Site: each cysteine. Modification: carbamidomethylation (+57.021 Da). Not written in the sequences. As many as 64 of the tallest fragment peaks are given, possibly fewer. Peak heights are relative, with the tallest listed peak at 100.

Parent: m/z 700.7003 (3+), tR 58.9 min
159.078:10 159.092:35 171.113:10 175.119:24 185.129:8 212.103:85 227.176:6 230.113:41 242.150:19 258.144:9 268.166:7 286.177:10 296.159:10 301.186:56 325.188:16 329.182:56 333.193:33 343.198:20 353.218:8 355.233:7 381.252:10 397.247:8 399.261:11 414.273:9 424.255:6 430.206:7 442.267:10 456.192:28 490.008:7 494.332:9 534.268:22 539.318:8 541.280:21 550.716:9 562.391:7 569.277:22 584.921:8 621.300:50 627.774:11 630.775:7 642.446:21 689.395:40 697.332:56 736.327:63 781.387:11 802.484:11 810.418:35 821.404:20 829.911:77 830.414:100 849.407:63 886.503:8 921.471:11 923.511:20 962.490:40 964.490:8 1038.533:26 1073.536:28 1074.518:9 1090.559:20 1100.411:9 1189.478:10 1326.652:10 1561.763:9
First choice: ASAVLPPTCIQLLDSSNWK
Match probability: 99%
Elemental formula: C93H150N24O29S; Theoretical neutral mass: 2099.0721 Da; Cleavages seen: 12 of 18; Protein: Cytoskeleton-associated protein 5 (CKAP5, Q14008); Residues: 596-614; Order not fixed by the main ion series: A1-S2, P7-I10, S16-N17, W18-K19
Annotation: 333.193 y2 +WK, 534.268 y4 +SN, 621.300 y5 +S, 736.327 y6 +D, 849.407 y7 +L, 962.490 y8 +L, 1090.559 y9 +Q, 1561.763 y13, 781.387 y13 2+, 829.911 y14 2+ +P, 159.078 b2 +AS, 230.113 b3 +A, 329.182 b4 +V, 442.267 b5 +L, 539.318 b6 +P, 430.206 y3-NH3, 1073.536 y9-NH3, 821.404 y14-NH3 2+, 212.103 b3-H2O, 424.255 b5-H2O, 301.186 a4, 414.273 a5, 171.113 int(AV), 227.176 int(LL), 242.150 int(IQ), 258.144 int(SAV), 296.159 int(PPT), 355.233 int(IQL), 381.252 int(AVLP), 456.192 int(PPTC), 569.277 int(PPTCI), 697.332 int(PPTCIQ), 159.092 immonium W, 830.414 y14 2+ isotope

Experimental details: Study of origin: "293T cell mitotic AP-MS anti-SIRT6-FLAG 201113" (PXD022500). Sample source (organism): Homo sapiens. The sample was digested using trypsin. Which instrument and fragmentation? Q Exactive HF and HCD.